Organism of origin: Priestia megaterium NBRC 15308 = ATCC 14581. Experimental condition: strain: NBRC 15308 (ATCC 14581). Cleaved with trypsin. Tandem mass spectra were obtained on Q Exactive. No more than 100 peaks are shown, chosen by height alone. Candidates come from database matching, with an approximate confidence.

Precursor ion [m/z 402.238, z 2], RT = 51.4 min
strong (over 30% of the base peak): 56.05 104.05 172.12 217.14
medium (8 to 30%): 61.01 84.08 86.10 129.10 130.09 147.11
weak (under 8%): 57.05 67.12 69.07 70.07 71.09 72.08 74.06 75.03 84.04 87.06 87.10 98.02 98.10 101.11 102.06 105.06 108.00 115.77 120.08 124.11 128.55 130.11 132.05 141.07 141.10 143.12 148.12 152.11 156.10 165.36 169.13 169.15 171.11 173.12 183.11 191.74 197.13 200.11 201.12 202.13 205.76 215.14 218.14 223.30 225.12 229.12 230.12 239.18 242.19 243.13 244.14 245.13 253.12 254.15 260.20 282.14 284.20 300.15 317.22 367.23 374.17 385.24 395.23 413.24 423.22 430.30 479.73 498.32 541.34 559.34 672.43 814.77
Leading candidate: MLELGIK
Match confidence: very strong, 98%
Molecular formula: C36H66N8O10S
Calculated monoisotopic mass: 802.4623 Da
Intensity explained: 65%
Bonds covered: 6 of 6
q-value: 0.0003
From protein: Large ribosomal subunit protein uL13 (rplM, A0A0B6AVZ5)
Protein positions: 101-107
Protein's organism: Priestia megaterium
Precursor neutral mass: 802.461 Da
Annotation: 147.11 y1+ | 260.20 y2+ | 317.22 y3+ | 430.30 y4+ | 559.34 y5+ | 672.43 y6+ | 245.13 b2+ | 374.17 b3+ | 129.10 y1-H2O+ | 130.09 y1-NH3+ | 242.19 y2-H2O+ | 541.34 y5-H2O+ | 217.14 a2+ | 143.12 int(LG-CO) | 171.11 int(LG) | 215.14 int(LE-CO) | 225.12 int(LE-H2O) | 243.13 int(LE) | 282.14 int(ELG-H2O) | 284.20 int(LGI) | 300.15 int(ELG) | 413.24 int(LELG) | 84.04 imm(E-H2O) | 84.08 imm(K-NH3) | 86.10 imm(L/I) | 101.11 imm(K) | 102.06 imm(E) | 104.05 imm(M) | 87.10 imm(L/I) M+1 | 105.06 imm(M) M+1 | 130.11 y1-H2O+ M+1 | 148.12 y1+ M+1 | 218.14 a2+ M+1 | 244.14 int(LE) M+1